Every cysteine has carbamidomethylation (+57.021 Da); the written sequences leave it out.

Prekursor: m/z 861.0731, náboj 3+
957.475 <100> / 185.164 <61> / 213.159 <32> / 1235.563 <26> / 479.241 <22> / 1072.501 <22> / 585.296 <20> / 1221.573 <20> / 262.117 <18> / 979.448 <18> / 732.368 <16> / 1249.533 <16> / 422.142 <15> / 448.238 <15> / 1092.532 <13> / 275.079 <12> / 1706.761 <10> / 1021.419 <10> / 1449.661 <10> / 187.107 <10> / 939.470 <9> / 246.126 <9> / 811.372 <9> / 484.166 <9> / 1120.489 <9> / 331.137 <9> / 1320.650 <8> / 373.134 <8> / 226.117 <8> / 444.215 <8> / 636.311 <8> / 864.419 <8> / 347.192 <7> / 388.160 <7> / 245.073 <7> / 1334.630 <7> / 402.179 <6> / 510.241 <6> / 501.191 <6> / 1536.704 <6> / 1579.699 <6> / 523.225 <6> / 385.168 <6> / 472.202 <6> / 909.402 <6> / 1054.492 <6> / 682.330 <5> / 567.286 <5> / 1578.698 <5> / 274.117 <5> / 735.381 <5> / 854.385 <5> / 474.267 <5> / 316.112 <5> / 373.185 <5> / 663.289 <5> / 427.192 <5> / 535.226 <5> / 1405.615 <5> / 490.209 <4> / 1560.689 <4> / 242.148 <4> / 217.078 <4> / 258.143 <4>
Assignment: LVFNCLQGAEDVYDPQFHTAEK
P(correct): 99%
Other candidates: none found
Mods: only the fixed ones | Elemental formula: C115H169N29O37S | Mass error: +0.8 ppm | Intensity explained: 64% | Backbone bonds with an ion: 13 of 21 | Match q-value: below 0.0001 | Source protein: Annexin (PTTT1_LOCUS43876, A0A8J9TVY7) | Measured neutral mass: 2580.197 Da
Fragment assignments: 185.164 (a2) | 213.159 (b2) | 226.117 (PQ internal) | 242.148 (LQ internal) | 258.143 (y2-H2O) | 262.117 (FN internal) | 275.079 (NC internal) | 316.112 (AED internal) | 347.192 (y3) | 373.134 (GAED internal) | 373.185 (PQF internal) | 402.179 (CLQ internal) | 448.238 (y4) | 474.267 (b4) | 479.241 (y8++) | 510.241 (PQFH internal) | 567.286 (y5-H2O) | 585.296 (y5) | 682.330 (PQFHTA internal) | 732.368 (y6) | 909.402 (y16-NH3++) | 939.470 (y8-H2O) | 957.475 (y8) | 1072.501 (y9) | 1235.563 (y10) | 1334.630 (y11) | 1449.661 (y12) | 1560.689 (y13-H2O) | 1578.698 (y13) | 1579.699 (y13 13C) | 1706.761 (y15)

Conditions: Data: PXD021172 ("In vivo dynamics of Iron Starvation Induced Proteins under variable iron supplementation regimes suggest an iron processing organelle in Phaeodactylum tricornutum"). Species of origin: Phaeodactylum tricornutum. The digestion used trypsin. MS instrument: Q Exactive Plus.